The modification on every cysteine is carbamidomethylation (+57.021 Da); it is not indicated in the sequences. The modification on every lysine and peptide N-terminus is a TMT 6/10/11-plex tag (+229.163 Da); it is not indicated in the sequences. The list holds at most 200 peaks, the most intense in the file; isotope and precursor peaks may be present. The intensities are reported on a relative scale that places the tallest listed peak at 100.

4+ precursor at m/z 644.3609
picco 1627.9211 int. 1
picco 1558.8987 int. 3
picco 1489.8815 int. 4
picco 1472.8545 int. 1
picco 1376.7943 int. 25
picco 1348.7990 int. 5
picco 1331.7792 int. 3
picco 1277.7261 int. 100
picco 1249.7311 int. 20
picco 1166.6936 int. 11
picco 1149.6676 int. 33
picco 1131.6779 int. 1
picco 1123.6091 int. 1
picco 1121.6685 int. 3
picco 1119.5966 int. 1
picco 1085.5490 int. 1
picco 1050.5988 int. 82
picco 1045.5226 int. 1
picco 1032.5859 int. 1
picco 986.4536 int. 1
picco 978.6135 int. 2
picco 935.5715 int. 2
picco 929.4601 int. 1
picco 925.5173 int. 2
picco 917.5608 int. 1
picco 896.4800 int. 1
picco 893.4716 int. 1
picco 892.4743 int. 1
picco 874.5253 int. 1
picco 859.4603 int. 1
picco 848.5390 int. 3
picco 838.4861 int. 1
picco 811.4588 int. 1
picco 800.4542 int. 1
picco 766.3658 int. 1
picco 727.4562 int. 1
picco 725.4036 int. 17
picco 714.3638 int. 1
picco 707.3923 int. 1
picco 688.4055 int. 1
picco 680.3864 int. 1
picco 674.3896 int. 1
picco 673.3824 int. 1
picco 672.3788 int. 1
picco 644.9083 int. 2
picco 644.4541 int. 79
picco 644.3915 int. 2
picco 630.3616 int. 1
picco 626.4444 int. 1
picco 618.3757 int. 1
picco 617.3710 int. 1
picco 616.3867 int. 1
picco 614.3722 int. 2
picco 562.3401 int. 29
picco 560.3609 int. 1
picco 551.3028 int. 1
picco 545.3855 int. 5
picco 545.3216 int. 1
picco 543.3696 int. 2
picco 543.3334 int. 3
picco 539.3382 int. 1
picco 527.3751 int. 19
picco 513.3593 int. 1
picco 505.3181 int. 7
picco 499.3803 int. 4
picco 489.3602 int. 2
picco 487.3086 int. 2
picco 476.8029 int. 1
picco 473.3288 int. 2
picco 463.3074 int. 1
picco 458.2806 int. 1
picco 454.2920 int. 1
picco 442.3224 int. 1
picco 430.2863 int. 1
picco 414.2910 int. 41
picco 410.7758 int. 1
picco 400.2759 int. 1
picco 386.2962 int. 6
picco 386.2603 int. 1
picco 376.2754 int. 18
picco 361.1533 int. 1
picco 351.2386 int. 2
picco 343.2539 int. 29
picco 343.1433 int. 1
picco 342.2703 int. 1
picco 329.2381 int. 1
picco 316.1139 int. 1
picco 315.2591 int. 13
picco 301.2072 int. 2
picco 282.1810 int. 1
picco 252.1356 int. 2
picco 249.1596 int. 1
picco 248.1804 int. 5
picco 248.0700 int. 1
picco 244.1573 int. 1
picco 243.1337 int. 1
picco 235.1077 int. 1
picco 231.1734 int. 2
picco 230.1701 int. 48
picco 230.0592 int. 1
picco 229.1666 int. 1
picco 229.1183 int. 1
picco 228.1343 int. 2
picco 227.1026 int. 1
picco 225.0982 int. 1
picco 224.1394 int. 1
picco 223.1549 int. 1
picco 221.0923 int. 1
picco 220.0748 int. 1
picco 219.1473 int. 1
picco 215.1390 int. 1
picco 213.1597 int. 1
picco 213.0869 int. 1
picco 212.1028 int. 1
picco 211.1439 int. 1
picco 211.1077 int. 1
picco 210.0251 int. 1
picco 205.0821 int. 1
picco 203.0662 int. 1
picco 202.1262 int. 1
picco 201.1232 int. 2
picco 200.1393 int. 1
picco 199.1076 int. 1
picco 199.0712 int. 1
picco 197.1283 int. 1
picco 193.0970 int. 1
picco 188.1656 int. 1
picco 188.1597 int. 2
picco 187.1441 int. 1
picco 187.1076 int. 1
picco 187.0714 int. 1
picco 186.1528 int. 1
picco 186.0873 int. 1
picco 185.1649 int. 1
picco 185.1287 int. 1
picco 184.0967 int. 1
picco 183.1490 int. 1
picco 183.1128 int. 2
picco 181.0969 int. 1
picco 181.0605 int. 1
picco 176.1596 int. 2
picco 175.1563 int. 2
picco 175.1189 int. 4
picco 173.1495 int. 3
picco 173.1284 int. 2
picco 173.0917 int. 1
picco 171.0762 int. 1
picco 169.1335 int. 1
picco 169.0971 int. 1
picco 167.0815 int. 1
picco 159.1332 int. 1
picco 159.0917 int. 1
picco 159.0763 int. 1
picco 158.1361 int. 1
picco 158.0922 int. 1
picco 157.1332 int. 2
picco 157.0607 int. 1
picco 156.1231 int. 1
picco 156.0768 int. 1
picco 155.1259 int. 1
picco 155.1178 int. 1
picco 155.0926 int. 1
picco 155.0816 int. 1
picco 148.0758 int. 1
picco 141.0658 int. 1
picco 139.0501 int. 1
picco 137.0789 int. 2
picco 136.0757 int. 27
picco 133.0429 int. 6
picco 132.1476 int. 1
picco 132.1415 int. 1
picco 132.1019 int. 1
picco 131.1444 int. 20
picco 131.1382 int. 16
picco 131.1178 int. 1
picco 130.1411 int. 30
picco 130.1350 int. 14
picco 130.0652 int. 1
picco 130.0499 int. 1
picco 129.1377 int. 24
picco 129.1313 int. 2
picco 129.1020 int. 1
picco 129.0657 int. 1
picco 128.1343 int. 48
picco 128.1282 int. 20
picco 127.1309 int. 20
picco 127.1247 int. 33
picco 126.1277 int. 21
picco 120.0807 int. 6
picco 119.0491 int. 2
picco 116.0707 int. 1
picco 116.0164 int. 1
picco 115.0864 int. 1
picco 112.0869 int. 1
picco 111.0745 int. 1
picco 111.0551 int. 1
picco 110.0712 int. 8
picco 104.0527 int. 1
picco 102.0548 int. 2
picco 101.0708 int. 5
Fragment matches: 376.2754 y1 | 505.3181 y2 | 562.3401 y3 | 725.4036 y4 | 838.4861 y5 | 925.5173 y6 | 1085.5490 y7 | 351.2386 b2^2 | 848.5390 b3 | 935.5715 b4 | 1050.5988 b5 | 1149.6676 b6 | 1277.7261 b7 | 1376.7943 b8 | 1489.8815 b9 | 487.3086 y2-18 | 244.1573 y2-18^2 | 707.3923 y4-18 | 917.5608 b4-18 | 1032.5859 b5-18 | 630.3616 b7-18^2 | 680.3864 b8-17^2 | 1472.8545 b9-17 | 1121.6685 a6 | 1249.7311 a7 | 1348.7990 a8 | 159.0763 int(GE-28) | 173.1284 int(SL-28) | 183.1128 int(SL-18) | 185.1649 int(VL-28) | 187.0714 int(GE) | 193.0970 int(YG-28) | 200.1393 int(VQ-28) | 201.1232 int(SL) | 203.0662 int(SD) | 213.1597 int(VL) | 220.0748 int(CS-28) | 221.0923 int(YG) | 228.1343 int(VQ) | 230.0592 int(CS-18) | 235.1077 int(FS) | 248.0700 int(CS) | 343.1433 int(LCS-18) | 361.1533 int(LCS) | 101.0708 imm Q | 102.0548 imm E | 120.0807 imm F | 133.0429 imm C(cam) | 136.0757 imm Y | 230.1701 intact tag | 126.1277 reporter ion | 127.1247 reporter ion | 127.1309 reporter ion | 128.1282 reporter ion | 128.1343 reporter ion | 129.1313 reporter ion | 129.1377 reporter ion | 130.1350 reporter ion | 130.1411 reporter ion | 131.1382 reporter ion | 131.1444 reporter ion | 132.1415 reporter ion M+1 | 132.1476 reporter ion M+1 | 137.0789 imm Y M+1 | 202.1262 int(SL) M+1 | 231.1734 intact tag M+1
Peptide call: NKFSDVQVLCSLYGEK (prob. 99%)
PTMs: only the fixed ones | Elemental formula: C107[13C]12H191N24[15N]3O33S | Calculated monoisotopic mass: 2573.4132 Da | Mass error: +0.5 ppm | Intensity explained: 69% | Cleavages seen: 14 of 15 | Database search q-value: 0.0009 | From protein: Envoplakin (EVPL, Q92817) | Position in protein: 615-630 | Measured neutral mass: 2573.414 Da | Stretches of unproven order: N1-K2

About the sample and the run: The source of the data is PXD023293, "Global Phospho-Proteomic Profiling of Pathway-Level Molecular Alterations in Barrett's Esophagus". Biological source: Homo sapiens. Experimental condition: material: esophageal biopsy; multiplexed: Barrett's esophagus, paired adjacent normal and non-Barrett's control biopsies. Enzymatic digestion was performed using trypsin. MS/MS acquired on Q Exactive HF-X. Fragment m/z values are singly charged equivalents where a charge could be assigned, and as recorded otherwise.